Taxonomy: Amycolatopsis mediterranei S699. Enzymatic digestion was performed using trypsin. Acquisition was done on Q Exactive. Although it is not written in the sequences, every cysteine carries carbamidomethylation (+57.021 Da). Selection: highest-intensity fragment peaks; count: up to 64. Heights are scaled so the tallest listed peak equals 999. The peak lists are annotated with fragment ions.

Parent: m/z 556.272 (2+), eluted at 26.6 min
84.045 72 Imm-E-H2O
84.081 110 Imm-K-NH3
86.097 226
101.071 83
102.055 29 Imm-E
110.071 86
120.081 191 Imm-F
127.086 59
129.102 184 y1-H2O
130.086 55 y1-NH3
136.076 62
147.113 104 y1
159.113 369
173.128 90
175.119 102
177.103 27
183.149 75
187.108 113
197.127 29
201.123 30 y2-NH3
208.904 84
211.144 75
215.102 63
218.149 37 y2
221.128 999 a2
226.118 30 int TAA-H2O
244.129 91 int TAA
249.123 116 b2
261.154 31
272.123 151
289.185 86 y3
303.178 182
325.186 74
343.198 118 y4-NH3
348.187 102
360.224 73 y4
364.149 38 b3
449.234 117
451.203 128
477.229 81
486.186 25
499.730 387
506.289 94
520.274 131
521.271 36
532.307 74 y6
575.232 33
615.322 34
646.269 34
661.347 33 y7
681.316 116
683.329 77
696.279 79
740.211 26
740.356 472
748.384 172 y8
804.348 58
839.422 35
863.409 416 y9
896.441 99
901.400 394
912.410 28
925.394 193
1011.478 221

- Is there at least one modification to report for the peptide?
  The answer is no.

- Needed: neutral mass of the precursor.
  The neutral mass is 1110.529 Da, from (m/z − 1.00728) × 2.

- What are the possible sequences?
  TFDSETAAAAK
Certainty: 90%
Probably mixed in: VDGVGYATSGGK, charge 2, m/z 555.77; its peaks: b2 = 215.10, y3 = 261.15, b3 = 272.12, y4 = 348.19, y5 = 449.23, y6 = 520.27, y7 = 683.33, y8 = 740.36, y9 = 839.42, y10 = 896.44, y11 = 1011.48